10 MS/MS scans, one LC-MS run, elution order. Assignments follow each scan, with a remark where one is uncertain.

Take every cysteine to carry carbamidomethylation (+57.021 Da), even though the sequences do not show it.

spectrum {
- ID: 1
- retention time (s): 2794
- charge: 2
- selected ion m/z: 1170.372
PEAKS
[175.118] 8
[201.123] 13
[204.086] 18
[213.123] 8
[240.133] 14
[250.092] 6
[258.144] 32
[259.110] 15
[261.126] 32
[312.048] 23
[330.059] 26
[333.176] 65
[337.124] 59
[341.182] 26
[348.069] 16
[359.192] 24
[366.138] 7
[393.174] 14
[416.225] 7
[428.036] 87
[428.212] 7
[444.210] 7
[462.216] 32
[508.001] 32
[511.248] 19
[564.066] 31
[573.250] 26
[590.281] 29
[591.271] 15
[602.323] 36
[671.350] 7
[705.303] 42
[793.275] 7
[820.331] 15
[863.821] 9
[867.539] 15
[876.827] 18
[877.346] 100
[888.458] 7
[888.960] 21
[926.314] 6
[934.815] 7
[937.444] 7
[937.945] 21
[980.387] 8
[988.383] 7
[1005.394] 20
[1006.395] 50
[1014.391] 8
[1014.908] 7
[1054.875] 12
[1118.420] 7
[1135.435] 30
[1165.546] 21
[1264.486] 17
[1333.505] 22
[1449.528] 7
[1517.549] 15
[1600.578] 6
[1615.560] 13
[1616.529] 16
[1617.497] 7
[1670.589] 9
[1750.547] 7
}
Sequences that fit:
#1 TGVTS[+79.9663]TS[+79.9663]DS[+79.9663]EEEGDDQEGEK 35%
#2 TGVTST[+79.9663]S[+79.9663]DS[+79.9663]EEEGDDQEGEK 30%
#3 TGVTS[+79.9663]T[+79.9663]SDS[+79.9663]EEEGDDQEGEK 20%
The fragments leave the site open.
Interpreted peaks (top candidate): 877.35 -> y8, 333.18 -> y3, 1006.40 -> y9, 705.30 -> y6, 258.14 -> b3, 462.22 -> y4, 1135.44 -> y10, 590.28 -> y5, 573.25 -> y5-NH3, 341.18 -> b4-H2O, 359.19 -> b4, 1333.51 -> y12-H3PO4, 1264.49 -> y11, 820.33 -> y7, 240.13 -> b3-H2O, 201.12 -> internal VT, 988.38 -> y9-H2O, 428.21 -> b5-H3PO4, 444.21 -> y4-H2O

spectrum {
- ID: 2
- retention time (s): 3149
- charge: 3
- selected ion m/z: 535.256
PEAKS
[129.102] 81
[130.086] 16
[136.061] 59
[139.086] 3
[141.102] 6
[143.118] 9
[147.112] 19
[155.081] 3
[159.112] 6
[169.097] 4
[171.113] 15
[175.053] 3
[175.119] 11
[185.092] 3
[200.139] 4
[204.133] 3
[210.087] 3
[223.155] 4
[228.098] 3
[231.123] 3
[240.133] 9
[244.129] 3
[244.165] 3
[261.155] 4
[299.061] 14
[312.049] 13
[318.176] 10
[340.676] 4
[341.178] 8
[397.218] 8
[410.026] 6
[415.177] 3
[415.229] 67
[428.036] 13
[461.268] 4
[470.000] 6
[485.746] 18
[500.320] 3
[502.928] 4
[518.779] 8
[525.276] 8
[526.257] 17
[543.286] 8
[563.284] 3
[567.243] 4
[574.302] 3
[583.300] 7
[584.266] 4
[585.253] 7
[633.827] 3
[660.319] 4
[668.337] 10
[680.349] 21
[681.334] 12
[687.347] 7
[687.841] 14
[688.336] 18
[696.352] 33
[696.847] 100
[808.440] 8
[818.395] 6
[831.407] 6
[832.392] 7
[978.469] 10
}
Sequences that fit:
#1 IGST[+79.9663]EN[+0.9840]LKHQPGGGK 90%
PTMs: phosphorylation on T4 and deamidation on N6
Theoretical neutral mass: 1602.7403 Da
Bond coverage: 12 of 14
Interpreted peaks: 696.85 -> y14-H3PO4(2+), 129.10 -> y1-H2O, 415.23 -> y5, 680.35 -> y7, 147.11 -> y1, 526.26 -> y6-NH3, 130.09 -> y1-NH3, 171.11 -> b2, 318.18 -> y4, 668.34 -> y13-H3PO4(2+), 240.13 -> b3-H2O, 143.12 -> a2, 808.44 -> y8, 543.29 -> y6, 518.78 -> y10(2+), 341.18 -> b4-H3PO4, 585.25 -> b6-H3PO4, 583.30 -> y11(2+), 261.16 -> y3, 461.27 -> y9(2+), 340.68 -> y7(2+), 204.13 -> y2, 244.13 -> y3-NH3, 155.08 -> internal PG

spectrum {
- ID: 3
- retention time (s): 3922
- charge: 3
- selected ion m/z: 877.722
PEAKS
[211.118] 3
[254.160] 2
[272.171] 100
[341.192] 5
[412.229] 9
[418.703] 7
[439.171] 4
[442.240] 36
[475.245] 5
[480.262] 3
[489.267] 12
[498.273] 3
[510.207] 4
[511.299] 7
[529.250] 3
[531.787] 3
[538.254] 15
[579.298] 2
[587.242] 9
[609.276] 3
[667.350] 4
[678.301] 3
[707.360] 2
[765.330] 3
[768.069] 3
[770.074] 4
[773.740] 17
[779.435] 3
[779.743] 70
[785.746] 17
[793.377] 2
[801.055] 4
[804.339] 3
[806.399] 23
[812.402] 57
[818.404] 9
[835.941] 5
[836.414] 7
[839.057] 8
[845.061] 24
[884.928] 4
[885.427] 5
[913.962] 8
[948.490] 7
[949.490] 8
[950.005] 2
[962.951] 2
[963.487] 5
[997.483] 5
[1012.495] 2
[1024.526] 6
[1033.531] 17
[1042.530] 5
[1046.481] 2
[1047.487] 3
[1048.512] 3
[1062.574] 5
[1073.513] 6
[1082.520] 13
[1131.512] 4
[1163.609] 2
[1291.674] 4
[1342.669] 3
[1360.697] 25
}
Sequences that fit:
#1 ARVDHGAEIITQS[+79.9663]PGRSS[+79.9663]VAS[+79.9663]PR 80%
#2 ARVDHGAEIITQS[+79.9663]PGRS[+79.9663]SVAS[+79.9663]PR 20%
The fragments leave the site open.
Interpreted peaks (top candidate): 272.17 -> y2, 442.24 -> b4, 1360.70 -> b13-H3PO4, 845.06 -> precursor-H3PO4(3+), 538.25 -> y10-H3PO4(2+), 587.24 -> y10(2+), 412.23 -> y4-H3PO4, 949.49 -> b9, 511.30 -> y5-H3PO4, 418.70 -> b8(2+), 475.25 -> b9(2+), 1062.57 -> b10, 341.19 -> y3-H3PO4, 885.43 -> b16(2+)+i, 835.94 -> b16-H3PO4(2+), 439.17 -> y3, 1131.51 -> b21-H3PO4(2+), 510.21 -> y4, 884.93 -> b16(2+), 1291.67 -> b12, 765.33 -> y7-H3PO4, 609.28 -> y5, 531.79 -> b10(2+), 678.30 -> y6-H3PO4, 211.12 -> b2-NH3, 579.30 -> b5, 1163.61 -> b11, 962.95 -> b18-H3PO4(2+), 254.16 -> y2-H2O, 707.36 -> b7, 1012.50 -> b19-H3PO4(2+)

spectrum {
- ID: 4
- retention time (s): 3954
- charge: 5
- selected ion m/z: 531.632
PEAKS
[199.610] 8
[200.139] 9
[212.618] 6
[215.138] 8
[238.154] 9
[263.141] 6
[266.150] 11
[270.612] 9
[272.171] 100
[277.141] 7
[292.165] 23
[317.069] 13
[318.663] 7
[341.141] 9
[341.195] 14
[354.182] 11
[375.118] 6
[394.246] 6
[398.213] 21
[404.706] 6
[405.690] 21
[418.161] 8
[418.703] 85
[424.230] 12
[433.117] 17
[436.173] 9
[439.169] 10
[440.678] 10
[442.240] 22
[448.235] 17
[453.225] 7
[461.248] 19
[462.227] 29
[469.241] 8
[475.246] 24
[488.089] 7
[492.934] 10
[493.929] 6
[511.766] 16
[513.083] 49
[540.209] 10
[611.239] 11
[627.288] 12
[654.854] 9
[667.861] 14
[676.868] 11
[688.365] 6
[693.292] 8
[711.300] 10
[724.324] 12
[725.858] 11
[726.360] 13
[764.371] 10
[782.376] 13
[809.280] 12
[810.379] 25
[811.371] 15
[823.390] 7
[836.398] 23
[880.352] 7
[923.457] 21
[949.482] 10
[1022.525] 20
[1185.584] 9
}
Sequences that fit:
#1 AKTDHGAEIVYKS[+79.9663]PVVS[+79.9663]GDTS[+79.9663]PR 85%
PTMs: phosphorylation on S13, phosphorylation on S17 and phosphorylation on S21
Theoretical neutral mass: 2653.1227 Da
Bond coverage: 9 of 22
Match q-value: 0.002
Interpreted peaks: 272.17 -> y2, 462.23 -> b9(2+), 810.38 -> b8, 442.24 -> y4-H3PO4, 405.69 -> b8(2+), 923.46 -> b9, 1022.53 -> b10, 511.77 -> b10(2+), 341.20 -> y3-H3PO4, 782.38 -> a8, 439.17 -> y3, 440.68 -> y8-H3PO4(2+), 1185.58 -> b11, 270.61 -> y4(2+), 200.14 -> b2, 453.23 -> b9-H2O(2+), 880.35 -> y8-H3PO4, 277.14 -> b5(2+)

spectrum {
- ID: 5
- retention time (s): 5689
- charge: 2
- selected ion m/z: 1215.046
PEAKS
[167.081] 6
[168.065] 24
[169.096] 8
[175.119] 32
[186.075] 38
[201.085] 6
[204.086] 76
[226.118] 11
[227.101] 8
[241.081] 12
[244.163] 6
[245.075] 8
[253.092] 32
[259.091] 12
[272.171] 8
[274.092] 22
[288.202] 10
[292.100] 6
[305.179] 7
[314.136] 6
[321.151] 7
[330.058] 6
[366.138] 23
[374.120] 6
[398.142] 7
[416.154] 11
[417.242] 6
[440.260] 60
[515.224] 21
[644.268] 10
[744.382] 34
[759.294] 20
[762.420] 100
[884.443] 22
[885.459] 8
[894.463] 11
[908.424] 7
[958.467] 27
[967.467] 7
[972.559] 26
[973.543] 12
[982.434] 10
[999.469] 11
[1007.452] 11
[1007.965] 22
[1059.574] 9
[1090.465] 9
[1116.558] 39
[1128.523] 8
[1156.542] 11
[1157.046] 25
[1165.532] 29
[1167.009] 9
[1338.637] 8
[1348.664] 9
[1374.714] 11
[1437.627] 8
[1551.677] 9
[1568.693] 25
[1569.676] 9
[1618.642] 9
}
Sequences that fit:
#1 HDYVEDSSEGGLS[+79.9663]PLPPQPPAR as its M+1 isotope 35%
#2 HDYVEDSS[+79.9663]EGGLSPLPPQPPAR as its M+1 isotope 30%
#3 HDYVEDS[+79.9663]SEGGLSPLPPQPPAR as its M+1 isotope 25%
The fragments leave the site open.
Interpreted peaks (top candidate): 762.42 -> y7, 440.26 -> y4, 253.09 -> b2, 175.12 -> y1, 972.56 -> y9, 1568.69 -> b15-H3PO4, 515.22 -> b4, 759.29 -> b6, 416.15 -> b3, 644.27 -> b5, 1348.66 -> y13-H2O, 398.14 -> b3-H2O

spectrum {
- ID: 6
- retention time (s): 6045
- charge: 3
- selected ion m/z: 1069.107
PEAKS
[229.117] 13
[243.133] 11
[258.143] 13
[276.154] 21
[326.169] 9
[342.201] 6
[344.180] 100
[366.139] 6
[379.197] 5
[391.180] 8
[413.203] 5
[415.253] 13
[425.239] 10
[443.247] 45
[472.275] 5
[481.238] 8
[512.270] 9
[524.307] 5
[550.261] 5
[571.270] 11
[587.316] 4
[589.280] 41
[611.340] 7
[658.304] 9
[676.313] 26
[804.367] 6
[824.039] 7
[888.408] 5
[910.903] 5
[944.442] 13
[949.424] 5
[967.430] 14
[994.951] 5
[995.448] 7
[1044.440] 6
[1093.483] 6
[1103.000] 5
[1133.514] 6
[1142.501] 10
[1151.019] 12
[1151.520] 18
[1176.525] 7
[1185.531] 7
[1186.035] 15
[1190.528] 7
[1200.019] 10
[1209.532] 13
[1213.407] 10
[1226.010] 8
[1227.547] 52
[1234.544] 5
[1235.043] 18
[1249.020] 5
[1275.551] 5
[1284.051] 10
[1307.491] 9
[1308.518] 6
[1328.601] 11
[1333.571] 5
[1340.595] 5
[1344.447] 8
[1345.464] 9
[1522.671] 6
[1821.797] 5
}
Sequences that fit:
#1 TLEVVS[+79.9663]PS[+79.9663]QSVT[+79.9663]GSAGHTPYYQSPTDEK 20%
#2 TLEVVS[+79.9663]PS[+79.9663]QSVTGS[+79.9663]AGHTPYYQSPTDEK 20%
#3 TLEVVS[+79.9663]PSQS[+79.9663]VT[+79.9663]GSAGHTPYYQSPTDEK 20%
#4 TLEVVS[+79.9663]PSQS[+79.9663]VTGS[+79.9663]AGHTPYYQSPTDEK 20%
The fragments leave the site open.
Interpreted peaks (top candidate): 344.18 -> b3, 1227.55 -> y10, 443.25 -> b4, 589.28 -> y5, 676.31 -> y6, 276.15 -> y2, 967.43 -> y8, 415.25 -> a4, 1209.53 -> y10-H2O, 258.14 -> y2-H2O, 229.12 -> internal EV, 571.27 -> y5-H2O, 243.13 -> internal LE, 1328.60 -> y11, 425.24 -> b4-H2O, 658.30 -> y6-H2O, 326.17 -> b3-H2O, 391.18 -> y3, 611.34 -> b6-H3PO4, 804.37 -> y7, 1522.67 -> y13, 342.20 -> internal LEV, 366.14 -> internal VVS[+79.9663], 910.90 -> y17-H3PO4(2+), 524.31 -> b5-H2O, 949.42 -> y8-H2O

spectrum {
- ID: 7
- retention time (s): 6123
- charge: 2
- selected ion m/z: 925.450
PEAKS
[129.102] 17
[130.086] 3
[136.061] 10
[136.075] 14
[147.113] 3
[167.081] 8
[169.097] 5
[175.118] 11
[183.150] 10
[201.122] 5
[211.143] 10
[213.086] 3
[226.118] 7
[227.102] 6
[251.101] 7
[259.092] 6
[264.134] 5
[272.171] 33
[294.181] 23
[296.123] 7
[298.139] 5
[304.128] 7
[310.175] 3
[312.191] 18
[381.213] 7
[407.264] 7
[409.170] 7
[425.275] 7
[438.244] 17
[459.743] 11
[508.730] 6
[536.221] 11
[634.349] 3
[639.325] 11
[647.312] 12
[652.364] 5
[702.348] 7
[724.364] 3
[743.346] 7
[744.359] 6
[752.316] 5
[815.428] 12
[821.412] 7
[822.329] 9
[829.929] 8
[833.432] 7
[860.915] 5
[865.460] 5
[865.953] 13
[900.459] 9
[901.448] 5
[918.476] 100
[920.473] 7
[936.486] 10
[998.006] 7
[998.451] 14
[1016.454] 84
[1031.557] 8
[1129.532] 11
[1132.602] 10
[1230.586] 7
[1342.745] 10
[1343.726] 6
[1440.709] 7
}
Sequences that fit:
#1 YSASPLTLPPAGSAPS[+79.9663]PR as its M+1 isotope 95%
PTMs: phosphorylation on S16
Theoretical neutral mass: 1847.8819 Da
Bond coverage: 8 of 17
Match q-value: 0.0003
Interpreted peaks: 918.48 -> y10-H3PO4, 1016.45 -> y10, 272.17 -> y2, 294.18 -> internal PLT-H2O, 312.19 -> internal PLT, 438.24 -> y4-H3PO4, 998.45 -> y10-H2O, 136.08 -> imm Y, 815.43 -> b8-H2O, 459.74 -> y10-H3PO4(2+), 1129.53 -> y11, 175.12 -> y1, 536.22 -> y4, 183.15 -> internal PL-CO, 1342.75 -> y14-H3PO4, 1132.60 -> y12-H3PO4, 211.14 -> internal PL, 1031.56 -> y11-H3PO4, 1440.71 -> y14, 1230.59 -> y12, 251.10 -> b2, 304.13 -> b3-H2O, 833.43 -> b8, 409.17 -> b4, 226.12 -> internal PAG, 702.35 -> b7-H2O, 425.28 -> internal PLTL, 508.73 -> y10(2+), 169.10 -> internal PA, 724.36 -> y8-H3PO4

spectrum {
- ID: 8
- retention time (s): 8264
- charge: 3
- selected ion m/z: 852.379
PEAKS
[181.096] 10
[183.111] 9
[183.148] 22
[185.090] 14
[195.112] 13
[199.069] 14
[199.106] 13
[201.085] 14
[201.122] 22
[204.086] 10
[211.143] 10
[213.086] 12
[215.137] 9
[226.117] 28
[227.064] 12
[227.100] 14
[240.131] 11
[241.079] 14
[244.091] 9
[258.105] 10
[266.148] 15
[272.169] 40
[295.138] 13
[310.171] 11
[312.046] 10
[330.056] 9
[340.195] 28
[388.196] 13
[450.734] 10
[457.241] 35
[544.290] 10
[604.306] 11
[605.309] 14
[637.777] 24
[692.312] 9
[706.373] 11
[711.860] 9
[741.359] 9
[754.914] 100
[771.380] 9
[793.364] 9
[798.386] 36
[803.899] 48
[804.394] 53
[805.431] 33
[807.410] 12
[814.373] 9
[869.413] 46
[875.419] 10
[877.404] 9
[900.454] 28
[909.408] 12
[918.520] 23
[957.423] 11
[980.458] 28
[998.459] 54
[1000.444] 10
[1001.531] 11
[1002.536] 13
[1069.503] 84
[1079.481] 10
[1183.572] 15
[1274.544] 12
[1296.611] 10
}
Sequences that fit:
#1 GIGGMKPS[+79.9663]M[+15.9949]SDTNLAEAGHFFYK as its M+1 isotope 40%
#2 GIGGMKPSM[+15.9949]S[+79.9663]DTNLAEAGHFFYK as its M+1 isotope 25%
#3 GIGGM[+15.9949]KPSMS[+79.9663]DTNLAEAGHFFYK as its M+1 isotope 10%
#4 GIGGMKPSM[+15.9949]SDT[+79.9663]NLAEAGHFFYK as its M+1 isotope 10%
The fragments leave the site open.
Interpreted peaks (top candidate): 1069.50 -> y9, 998.46 -> y8, 869.41 -> y7, 798.39 -> y6, 457.24 -> y3, 980.46 -> y8-H2O, 637.78 -> b13-H3PO4(2+), 605.31 -> y4+i, 1274.54 -> b13-H3PO4, 310.17 -> y2, 604.31 -> y4, 258.11 -> internal EAG, 544.29 -> b6, 1296.61 -> y11, 1000.44 -> b20-H3PO4(2+), 741.36 -> y5

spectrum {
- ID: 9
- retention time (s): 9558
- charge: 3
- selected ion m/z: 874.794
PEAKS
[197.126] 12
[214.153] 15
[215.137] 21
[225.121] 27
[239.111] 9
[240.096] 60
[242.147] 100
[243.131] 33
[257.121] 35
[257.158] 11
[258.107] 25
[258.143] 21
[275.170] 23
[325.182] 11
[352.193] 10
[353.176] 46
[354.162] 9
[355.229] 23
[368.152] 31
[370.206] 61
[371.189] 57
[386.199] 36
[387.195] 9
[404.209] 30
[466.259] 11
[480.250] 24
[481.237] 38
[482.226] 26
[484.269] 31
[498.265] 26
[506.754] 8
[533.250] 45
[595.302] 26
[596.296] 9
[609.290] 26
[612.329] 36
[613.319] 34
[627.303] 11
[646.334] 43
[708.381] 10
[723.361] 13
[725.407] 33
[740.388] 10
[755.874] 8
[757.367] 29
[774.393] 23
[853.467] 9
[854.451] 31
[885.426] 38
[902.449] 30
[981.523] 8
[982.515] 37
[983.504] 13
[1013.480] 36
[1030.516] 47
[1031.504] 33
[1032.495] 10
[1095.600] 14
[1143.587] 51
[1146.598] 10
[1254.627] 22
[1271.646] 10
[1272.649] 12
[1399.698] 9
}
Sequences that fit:
#1 LQLEQIQ[+0.9840]QLQQQLQQQLEEQK 70%
#2 LQLEQIQQ[+0.9840]LQQQLQQQLEEQK 25%
The fragments leave the site open.
Interpreted peaks (top candidate): 242.15 -> b2, 370.21 -> internal QLQ, 240.10 -> internal EQ-H2O, 371.19 -> internal QLE, 1143.59 -> y9, 1030.52 -> y8, 353.18 -> internal QLE-H2O, 533.25 -> y4, 646.33 -> y5, 885.43 -> y7-NH3, 982.52 -> b8, 612.33 -> b5, 386.20 -> y3-H2O, 1013.48 -> y8-NH3, 257.12 -> internal QQ, 243.13 -> internal LE, 725.41 -> b6, 854.45 -> b7, 484.27 -> b4, 902.45 -> y7, 404.21 -> y3, 757.37 -> y6-NH3, 225.12 -> b2-NH3, 595.30 -> b5-NH3, 498.27 -> internal QLQQ, 258.11 -> internal EQ, 774.39 -> y6, 275.17 -> y2, 355.23 -> b3, 1254.63 -> y10-NH3, 258.14 -> y2-NH3, 215.14 -> internal LE-CO, 214.15 -> a2, 1095.60 -> b9, 1272.65 -> y10+i, 257.16 -> y2-H2O, 466.26 -> b4-H2O, 1271.65 -> y10, 708.38 -> b6-NH3, 1399.70 -> y11, 755.87 -> y12-NH3(2+), 506.75 -> y8-H2O(2+)

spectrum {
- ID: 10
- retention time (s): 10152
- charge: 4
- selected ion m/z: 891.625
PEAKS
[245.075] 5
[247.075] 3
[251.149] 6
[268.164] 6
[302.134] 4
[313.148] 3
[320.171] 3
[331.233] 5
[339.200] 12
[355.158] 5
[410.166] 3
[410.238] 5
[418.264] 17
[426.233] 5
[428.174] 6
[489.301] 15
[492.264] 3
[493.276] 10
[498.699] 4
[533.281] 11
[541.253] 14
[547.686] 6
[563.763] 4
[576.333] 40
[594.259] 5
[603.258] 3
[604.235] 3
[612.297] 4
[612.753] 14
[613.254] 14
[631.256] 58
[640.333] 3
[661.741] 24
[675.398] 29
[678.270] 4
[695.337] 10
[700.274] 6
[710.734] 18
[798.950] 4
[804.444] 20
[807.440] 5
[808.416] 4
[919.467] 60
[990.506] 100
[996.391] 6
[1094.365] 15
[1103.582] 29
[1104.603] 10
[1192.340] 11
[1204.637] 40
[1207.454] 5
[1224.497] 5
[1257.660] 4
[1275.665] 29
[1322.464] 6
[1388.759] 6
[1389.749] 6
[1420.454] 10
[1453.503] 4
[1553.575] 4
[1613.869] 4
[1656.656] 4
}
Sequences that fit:
#1 HLS[+79.9663]NVS[+79.9663]S[+79.9663]TGS[+79.9663]IDMVDSPQLATLADEVSASLAK 40%
#2 HLS[+79.9663]NVS[+79.9663]S[+79.9663]T[+79.9663]GSIDMVDSPQLATLADEVSASLAK 20%
#3 HLS[+79.9663]NVS[+79.9663]ST[+79.9663]GS[+79.9663]IDMVDSPQLATLADEVSASLAK 15%
#4 HLS[+79.9663]NVSS[+79.9663]T[+79.9663]GS[+79.9663]IDMVDSPQLATLADEVSASLAK 10%
The fragments leave the site open.
Interpreted peaks (top candidate): 990.51 -> y10, 919.47 -> y9, 631.26 -> b5, 1204.64 -> y12, 576.33 -> y6, 1103.58 -> y11, 675.40 -> y7, 1275.67 -> y13, 804.44 -> y8, 710.73 -> b12-H3PO4(2+), 418.26 -> y4, 489.30 -> y5, 339.20 -> internal PQL, 1192.34 -> b10-H3PO4, 533.28 -> b5-H3PO4, 1420.45 -> b12-H3PO4, 428.17 -> internal DSPQ, 1388.76 -> y14, 251.15 -> b2, 700.27 -> b6-H3PO4, 245.08 -> internal DE, 807.44 -> y16(2+), 410.24 -> internal PQLA, 426.23 -> internal SPQL, 331.23 -> y3, 1257.66 -> y13-H2O, 302.13 -> internal VDS, 1613.87 -> y16, 320.17 -> b3-H3PO4, 603.26 -> a5, 247.08 -> internal DM, 313.15 -> internal SPQ

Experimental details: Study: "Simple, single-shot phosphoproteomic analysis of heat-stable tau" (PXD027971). Species in the dataset: Macaca mulatta and Rattus norvegicus. Conditions of this sample: material: dorsolateral prefrontal cortex; time: 25.3 years of age; age group: aged; extract: heat-stable fraction, TiO2 phosphopeptide enrichment. Enzyme used for proteolysis: trypsin. Instrument for these spectra: Q Exactive.